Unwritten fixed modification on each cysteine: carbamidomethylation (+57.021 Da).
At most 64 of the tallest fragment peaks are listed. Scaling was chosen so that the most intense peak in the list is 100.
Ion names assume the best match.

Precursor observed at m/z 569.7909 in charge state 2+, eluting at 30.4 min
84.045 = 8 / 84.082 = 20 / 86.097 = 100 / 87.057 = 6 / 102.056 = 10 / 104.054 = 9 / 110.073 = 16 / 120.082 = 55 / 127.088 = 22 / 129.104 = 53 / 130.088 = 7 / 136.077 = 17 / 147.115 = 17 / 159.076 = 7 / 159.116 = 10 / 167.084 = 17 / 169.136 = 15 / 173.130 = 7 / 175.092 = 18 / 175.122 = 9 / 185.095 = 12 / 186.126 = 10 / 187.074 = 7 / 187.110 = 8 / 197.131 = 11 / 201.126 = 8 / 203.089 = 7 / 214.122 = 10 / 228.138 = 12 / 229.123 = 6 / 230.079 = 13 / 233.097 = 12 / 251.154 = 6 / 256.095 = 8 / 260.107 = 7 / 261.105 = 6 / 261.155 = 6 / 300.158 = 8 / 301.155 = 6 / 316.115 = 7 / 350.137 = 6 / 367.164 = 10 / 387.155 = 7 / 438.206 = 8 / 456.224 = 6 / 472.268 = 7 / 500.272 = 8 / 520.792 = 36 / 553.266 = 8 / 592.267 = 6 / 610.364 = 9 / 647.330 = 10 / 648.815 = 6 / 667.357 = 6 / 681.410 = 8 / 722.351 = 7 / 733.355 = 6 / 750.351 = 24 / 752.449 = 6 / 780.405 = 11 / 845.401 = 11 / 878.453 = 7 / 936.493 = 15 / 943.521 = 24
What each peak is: 147.12 y1 +K, 553.27 y5, 780.41 y7 +NL, 936.49 y9 +GV, 203.09 b2 +AM, 260.11 b3 +G, 129.10 y1-H2O, 130.09 y1-NH3, 175.09 a2, 84.08 imm(K-NH3), 86.10 imm(L/I), 87.06 imm(N), 104.05 imm(M)
Peptide: AMGVNLTSMSK
ID confidence: likely, 80%
Competing matches: other (long shot, 20%)
Observed mass: 1137.567 Da

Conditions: The biological material was derived from Homo sapiens. Experimental condition: strain: HK-2; material: cells. The proteins underwent trypsin digestion. The spectra come from Q Exactive, and fragmentation was by HCD.